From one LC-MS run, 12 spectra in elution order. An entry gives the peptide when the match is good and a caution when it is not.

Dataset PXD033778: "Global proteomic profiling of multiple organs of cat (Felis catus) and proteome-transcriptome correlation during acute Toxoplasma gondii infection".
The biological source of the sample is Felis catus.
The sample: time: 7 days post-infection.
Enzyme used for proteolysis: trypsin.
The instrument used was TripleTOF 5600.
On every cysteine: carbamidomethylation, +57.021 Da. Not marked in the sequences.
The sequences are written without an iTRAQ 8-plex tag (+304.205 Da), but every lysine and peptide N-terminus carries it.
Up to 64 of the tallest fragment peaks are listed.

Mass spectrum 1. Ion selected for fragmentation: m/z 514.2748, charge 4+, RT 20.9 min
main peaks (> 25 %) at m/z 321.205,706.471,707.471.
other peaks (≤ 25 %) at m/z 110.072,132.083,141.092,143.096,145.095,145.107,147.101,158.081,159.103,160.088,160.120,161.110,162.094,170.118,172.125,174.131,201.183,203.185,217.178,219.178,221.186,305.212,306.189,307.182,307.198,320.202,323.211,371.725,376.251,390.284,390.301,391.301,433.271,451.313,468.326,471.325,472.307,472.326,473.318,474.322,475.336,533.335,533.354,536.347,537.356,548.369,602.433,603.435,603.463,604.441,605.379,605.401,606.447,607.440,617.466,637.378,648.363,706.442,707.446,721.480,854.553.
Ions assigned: y1 +K (451.313), y2 +P (548.369), y3 +G (605.401), y4^2 +H (371.725), b1 +A (376.251), b2 +G (433.271), b4 +TN (648.363), Imm-H (110.072), cleaved tag (305.212)
Sequence: AGTNMMM[Oxidation]VGVHGPK [0.30]; or AGTNMM[Oxidation]MVGVHGPK [0.30]; or AGTNM[Oxidation]MMVGVHGPK [0.25]
Too few site-determining ions to place the modification firmly.
Neutral mass: 2053.070 Da

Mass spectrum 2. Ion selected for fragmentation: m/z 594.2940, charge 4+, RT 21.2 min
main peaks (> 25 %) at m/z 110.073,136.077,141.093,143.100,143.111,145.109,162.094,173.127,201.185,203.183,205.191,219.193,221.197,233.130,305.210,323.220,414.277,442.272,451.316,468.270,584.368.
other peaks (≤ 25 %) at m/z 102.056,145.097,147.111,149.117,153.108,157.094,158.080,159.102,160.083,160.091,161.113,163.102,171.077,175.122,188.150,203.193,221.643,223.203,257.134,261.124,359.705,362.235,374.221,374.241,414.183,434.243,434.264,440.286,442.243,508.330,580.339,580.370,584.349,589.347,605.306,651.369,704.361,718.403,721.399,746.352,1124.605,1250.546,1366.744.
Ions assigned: y1 +K (451.316), y2 +E (580.370), y6 (1124.605), b1 +H (442.272), b1^2 (221.643), b2 +F (589.347), b8 (1250.546), a1 (414.277), Imm-E (102.056), Imm-H (110.073), Imm-Y (136.077)
Sequence: HFESQSDDPYFHEK [0.90]
Elemental formula: C93[13C]14H152N26[15N]2O33
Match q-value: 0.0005
Neutral mass: 2373.147 Da

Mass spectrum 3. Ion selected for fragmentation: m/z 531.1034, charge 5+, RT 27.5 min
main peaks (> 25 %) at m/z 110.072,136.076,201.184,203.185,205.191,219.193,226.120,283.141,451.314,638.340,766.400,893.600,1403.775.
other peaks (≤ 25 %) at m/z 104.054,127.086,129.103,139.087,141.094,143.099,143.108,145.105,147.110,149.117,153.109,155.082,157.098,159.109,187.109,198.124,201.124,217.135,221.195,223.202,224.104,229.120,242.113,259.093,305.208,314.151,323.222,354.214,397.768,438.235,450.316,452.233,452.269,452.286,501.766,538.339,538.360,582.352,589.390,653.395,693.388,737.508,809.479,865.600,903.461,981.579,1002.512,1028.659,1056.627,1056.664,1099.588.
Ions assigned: y1 +K (451.314), y2 +M (582.352), y3 +A (653.395), y5 +GV (809.479), b1 +K (737.508), b2^2 +G (397.768), b3 +V (893.600), b4 +Y (1056.664), b7 +MTD (1403.775), b7-H2O^2 (693.388), a3 (865.600), a4 (1028.659), Imm-M (104.054), Imm-Y (136.076), cleaved tag (305.208)
Sequence: KGVYMTDITPQGVAMK [0.99]
Elemental formula: C97[13C]21H199N28[15N]3O32S2
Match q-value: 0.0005
Neutral mass: 2650.481 Da

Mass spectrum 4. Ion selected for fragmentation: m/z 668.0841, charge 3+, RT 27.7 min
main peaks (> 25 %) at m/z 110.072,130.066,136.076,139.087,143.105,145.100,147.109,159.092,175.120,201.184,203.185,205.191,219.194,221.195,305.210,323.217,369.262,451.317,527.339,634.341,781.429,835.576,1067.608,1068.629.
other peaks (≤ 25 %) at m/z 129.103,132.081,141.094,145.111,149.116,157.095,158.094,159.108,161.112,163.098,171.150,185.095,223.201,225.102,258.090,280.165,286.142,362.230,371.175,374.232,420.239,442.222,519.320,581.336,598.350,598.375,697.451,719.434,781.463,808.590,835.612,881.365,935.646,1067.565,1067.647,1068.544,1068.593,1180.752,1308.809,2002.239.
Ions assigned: y1 +R (175.120), y5 (527.339), y6 +A (598.375), y7 +V (697.451), y10 +PCL (1067.608), b1^2 +K (369.262), b3 +VV (935.646), y1-NH3 (158.094), y6-NH3 (581.336), a2 (808.590)
Sequence: KVVPCLVAPVVGR [0.90]
Elemental formula: C77[13C]14H160N24[15N]2O21S
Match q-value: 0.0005
Neutral mass: 2001.230 Da

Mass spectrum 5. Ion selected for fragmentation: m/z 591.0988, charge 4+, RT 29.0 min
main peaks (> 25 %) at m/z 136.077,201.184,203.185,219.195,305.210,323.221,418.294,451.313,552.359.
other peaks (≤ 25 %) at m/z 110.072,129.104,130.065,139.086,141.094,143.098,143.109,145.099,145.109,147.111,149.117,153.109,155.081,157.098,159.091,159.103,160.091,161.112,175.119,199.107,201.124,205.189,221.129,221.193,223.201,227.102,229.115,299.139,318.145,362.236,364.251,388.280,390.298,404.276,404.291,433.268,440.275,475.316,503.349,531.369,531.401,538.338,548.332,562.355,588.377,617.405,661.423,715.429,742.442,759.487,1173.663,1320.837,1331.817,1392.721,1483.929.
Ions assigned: y1 +K (451.313), y2 +T (552.359), y3 +Y (715.429), b1 +I (418.294), b2 +I (531.369), b4 +ID (759.487), b6 +KE (1320.837), b7^2 +Y (742.442), a1 (390.298), Imm-Y (136.077), cleaved tag (305.210)
Sequence: IIIDKEYYYTK [0.99]
Elemental formula: C91[13C]21H177N22[15N]3O29
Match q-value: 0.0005
Neutral mass: 2360.366 Da

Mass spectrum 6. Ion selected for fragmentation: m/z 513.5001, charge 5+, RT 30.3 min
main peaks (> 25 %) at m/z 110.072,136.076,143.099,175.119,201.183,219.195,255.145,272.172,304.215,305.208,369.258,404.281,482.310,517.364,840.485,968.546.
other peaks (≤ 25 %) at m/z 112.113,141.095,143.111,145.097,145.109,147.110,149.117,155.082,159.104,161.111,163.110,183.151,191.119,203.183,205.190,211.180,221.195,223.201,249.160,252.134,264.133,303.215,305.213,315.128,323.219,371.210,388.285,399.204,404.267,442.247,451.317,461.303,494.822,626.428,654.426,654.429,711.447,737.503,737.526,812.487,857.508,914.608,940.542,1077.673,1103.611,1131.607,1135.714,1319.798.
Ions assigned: y1 +R (175.119), y2 +P (272.172), y4 +PL (482.310), y5 +K (914.608), y6 +Y (1077.673), y8 +EL (1319.798), b1 +V (404.281), b2 +L (517.364), b3 +H (654.426), b4 +G (711.447), b5 +E (840.485), b6 +Q (968.546), b7 +Y (1131.607), y2-NH3 (255.145), a3 (626.428), a7 (1103.611), int GEQ (315.128), Imm-H (110.072), Imm-Y (136.076), cleaved tag (305.213)
Sequence: VLHGEQYLELYKPLPR [0.99]
Elemental formula: C106[13C]14H191N29[15N]2O30
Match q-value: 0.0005
Neutral mass: 2562.464 Da

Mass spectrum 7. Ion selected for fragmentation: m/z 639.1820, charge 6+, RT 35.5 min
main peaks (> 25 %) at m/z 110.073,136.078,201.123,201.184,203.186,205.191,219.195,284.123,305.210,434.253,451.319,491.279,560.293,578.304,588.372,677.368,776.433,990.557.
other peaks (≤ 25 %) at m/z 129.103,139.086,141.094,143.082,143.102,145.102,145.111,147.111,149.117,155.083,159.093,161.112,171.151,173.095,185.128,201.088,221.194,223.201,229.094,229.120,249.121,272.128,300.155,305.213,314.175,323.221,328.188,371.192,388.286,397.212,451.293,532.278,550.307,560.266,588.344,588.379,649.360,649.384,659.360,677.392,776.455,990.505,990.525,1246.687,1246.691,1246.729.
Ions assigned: y1 +K (451.319), y2 +H (588.379), y8 (1246.691), b1 +E (434.253), b2 +G (491.279), b3 +S (578.304), b4 +V (677.368), b5 +V (776.455), b7 +VD (990.525), b3-H2O (560.293), b4-H2O (659.360), a3 (550.307), a4 (649.384), int GGN (229.094), int PGE (284.123), int DLA (300.155), int DLAA (371.192), int PGELY (560.266), Imm-H (110.073), Imm-Y (136.078), cleaved tag (305.210)
Sequence: EGSVVVDLAAEAGGNFETTKPGELYVHK [0.90]
Elemental formula: C150[13C]21H273N42[15N]3O53
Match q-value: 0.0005
Neutral mass: 3829.048 Da

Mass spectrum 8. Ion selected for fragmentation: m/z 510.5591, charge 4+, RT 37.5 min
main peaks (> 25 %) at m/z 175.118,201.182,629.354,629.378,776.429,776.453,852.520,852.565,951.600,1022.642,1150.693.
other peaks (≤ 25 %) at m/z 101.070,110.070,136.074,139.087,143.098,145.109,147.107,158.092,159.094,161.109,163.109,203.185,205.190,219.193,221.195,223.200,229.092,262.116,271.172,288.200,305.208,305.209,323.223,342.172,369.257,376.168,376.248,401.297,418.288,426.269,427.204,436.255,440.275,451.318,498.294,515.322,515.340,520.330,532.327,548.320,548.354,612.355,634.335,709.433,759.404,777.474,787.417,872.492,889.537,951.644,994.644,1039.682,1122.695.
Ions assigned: y1 +R (175.118), y2 +L (288.200), y4 +NI (515.322), y5 +N (629.378), y6 +F (776.453), y7 +I (889.537), b1^2 +K (369.257), b2 +D (852.520), b3 +V (951.600), b4 +A (1022.642), b5 +Q (1150.693), y1-NH3 (158.092), y2-NH3 (271.172), y4-NH3 (498.294), y5-NH3 (612.355), y6-NH3 (759.404), y7-NH3 (872.492), a4 (994.644), a5 (1122.695), int NNI (342.172), Imm-Q (101.070), cleaved tag (305.209)
Sequence: KDVAQIFNNILR [0.99]
Elemental formula: C78[13C]14H155N25[15N]2O24
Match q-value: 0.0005
Neutral mass: 2038.207 Da

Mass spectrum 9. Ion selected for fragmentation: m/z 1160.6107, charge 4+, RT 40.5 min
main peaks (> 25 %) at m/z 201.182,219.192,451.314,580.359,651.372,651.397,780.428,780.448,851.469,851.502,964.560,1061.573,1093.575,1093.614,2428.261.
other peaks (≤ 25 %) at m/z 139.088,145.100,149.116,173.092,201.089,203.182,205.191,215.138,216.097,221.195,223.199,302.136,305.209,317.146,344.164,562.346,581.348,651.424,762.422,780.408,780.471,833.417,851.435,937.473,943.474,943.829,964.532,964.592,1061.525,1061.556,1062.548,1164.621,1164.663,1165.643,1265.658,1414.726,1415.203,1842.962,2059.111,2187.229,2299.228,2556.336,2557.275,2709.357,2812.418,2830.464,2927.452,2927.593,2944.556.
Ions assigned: y1 +K (451.314), y2 +E (580.359), y3 +A (651.397), y4 +E (780.448), y5 +A (851.469), y6 +I (964.560), y7 +E (1093.614), y8 +A (1164.621), b6 (1061.556), b9 +KYW (1842.962), b12^2 +SQQ (1093.575), b13 +I (2299.228), b14 +E (2428.261), b15 +E (2557.275), y2-H2O (562.346), y4-H2O (762.422), b18-H2O^2 (1414.726), b18-NH3^2 (1415.203), b19-H2O (2927.452), int TA (173.092), int IT (215.138), int SQ (216.097), int TAE (302.136), int TSQ (317.146), cleaved tag (305.209)
Sequence: NREELDKYWSQQIEESTTVITSQTAEIAEAEK [0.90]
Elemental formula: C180[13C]21H324N51[15N]3O70
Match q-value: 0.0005
Neutral mass: 4638.414 Da

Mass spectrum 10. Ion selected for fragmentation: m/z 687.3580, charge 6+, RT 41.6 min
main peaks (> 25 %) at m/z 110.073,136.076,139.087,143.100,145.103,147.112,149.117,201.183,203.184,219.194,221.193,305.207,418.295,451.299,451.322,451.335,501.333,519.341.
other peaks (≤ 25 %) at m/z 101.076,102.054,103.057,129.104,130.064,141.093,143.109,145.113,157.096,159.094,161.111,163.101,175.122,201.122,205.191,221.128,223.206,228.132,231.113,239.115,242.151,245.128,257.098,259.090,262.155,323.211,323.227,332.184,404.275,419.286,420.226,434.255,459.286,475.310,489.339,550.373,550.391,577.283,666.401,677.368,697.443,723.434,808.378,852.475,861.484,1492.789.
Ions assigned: y1 +K (451.322), y2 +V (550.391), y3 +F (697.443), b1 +L (418.295), b2 +T (519.341), b3 +F (666.401), b4 +G (723.434), b5 +E (852.475), b11 (1492.789), b2-H2O (501.333), Imm-E (102.054), Imm-H (110.073)
Sequence: LTFGESLMTHAMTFTAVSEKDDQDGTFVK [0.90]
Elemental formula: C161[13C]21H288N43[15N]3O57S2
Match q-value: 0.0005
Neutral mass: 4118.104 Da

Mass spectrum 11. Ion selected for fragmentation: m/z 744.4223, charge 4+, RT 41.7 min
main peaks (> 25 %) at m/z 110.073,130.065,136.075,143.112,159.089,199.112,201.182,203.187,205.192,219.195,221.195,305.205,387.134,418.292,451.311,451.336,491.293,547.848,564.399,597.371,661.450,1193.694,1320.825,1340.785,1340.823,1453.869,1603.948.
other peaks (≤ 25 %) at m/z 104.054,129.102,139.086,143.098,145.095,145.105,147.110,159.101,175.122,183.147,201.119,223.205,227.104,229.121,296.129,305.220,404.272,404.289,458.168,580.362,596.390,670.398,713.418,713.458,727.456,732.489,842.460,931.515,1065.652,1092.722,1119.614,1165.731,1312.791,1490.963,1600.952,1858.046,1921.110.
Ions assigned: y1 +K (451.311), y3 +DF (713.418), y4 +E (842.460), b1 +L (418.292), b4 +KLE (1092.722), b5^2 +V (596.390), b6 +E (1320.825), b8 +LG (1490.963), b12 (1921.110), Imm-M (104.054)
Sequence: LKLEVELGNMQGLVEDFK [0.90]
Elemental formula: C113[13C]21H224N31[15N]3O38S
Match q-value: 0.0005
Neutral mass: 2973.660 Da

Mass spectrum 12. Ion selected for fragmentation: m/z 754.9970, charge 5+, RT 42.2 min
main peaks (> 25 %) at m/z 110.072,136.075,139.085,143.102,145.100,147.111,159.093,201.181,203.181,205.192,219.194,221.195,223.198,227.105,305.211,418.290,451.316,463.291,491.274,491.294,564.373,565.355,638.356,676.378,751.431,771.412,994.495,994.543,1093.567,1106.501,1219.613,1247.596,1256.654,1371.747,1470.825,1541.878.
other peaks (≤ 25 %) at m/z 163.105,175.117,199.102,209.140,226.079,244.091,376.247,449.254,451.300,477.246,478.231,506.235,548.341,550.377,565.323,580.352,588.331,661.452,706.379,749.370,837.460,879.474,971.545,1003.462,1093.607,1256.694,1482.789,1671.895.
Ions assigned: y1 +K (451.316), y2 +N (565.355), b1 +W (491.294), b2 +F (638.356), b3 +L (751.431), b5 +EN (994.543), b6 +V (1093.607), b7 +Y (1256.654), y2-NH3 (548.341), y3-NH3 (676.378), a1 (463.291), int PELH (477.246), int PGFFG (506.235), Imm-H (110.072), Imm-Y (136.075), Imm-W (159.093), cleaved tag (305.211)
Sequence: WFLENVYPELHVPEDRPGFFGMLQNK [0.90]
Elemental formula: C163[13C]14H260N42[15N]2O45S
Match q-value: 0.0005
Neutral mass: 3769.949 Da